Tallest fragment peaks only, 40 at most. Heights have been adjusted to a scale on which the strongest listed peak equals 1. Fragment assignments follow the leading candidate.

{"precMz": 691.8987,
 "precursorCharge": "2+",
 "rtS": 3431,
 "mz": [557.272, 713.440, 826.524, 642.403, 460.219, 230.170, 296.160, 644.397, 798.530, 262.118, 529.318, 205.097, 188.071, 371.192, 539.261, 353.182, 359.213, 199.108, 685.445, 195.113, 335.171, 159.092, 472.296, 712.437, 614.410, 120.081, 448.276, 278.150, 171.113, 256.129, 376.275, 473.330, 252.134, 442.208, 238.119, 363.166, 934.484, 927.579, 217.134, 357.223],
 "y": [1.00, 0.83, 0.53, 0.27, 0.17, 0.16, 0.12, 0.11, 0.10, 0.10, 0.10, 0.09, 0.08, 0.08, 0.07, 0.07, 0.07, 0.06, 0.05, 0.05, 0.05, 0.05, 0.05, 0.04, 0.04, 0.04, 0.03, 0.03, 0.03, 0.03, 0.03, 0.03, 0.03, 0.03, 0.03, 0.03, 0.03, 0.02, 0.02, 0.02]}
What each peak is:
205.097 → y1
262.118 → y2
363.166 → y3
460.219 → y4
557.272 → y5
359.213 → b1
472.296 → b2
529.318 → b3
642.403 → b4
713.440 → b5
826.524 → b6
442.208 → y4-H2O
539.261 → y5-H2O
614.410 → a4
685.445 → a5
798.530 → a6
171.113 → int(LG)
195.113 → int(PP)
199.108 → int(PT)
238.119 → int(PTG-H2O)
256.129 → int(PTG)
278.150 → int(PPT-H2O)
296.160 → int(PPT)
353.182 → int(PPTG)
159.092 → imm. W
230.170 → tag ion
Putative peptide: [+229.1629]-ELGLALPPTGW
Match confidence: 0.99
Competing matches: none close
Modified residues: a TMT 6/10/11-plex tag on the N-terminus
Elemental formula: C63[13C]4H104N13[15N]O17
Mass error: +1.4 ppm
Cleavages seen: 10 of 10
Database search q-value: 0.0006
From protein: Adenylosuccinate lyase (DQK91_02565, A0A6P1ZM09)
Taxon: Oceanidesulfovibrio marinus
Observed mass: 1381.783 Da

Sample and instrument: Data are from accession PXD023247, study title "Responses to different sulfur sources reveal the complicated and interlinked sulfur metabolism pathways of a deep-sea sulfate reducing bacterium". Derived from Oceanidesulfovibrio marinus. The proteins were cleaved with trypsin. Instrument used: Q Exactive Plus. Fragmentation used: HCD.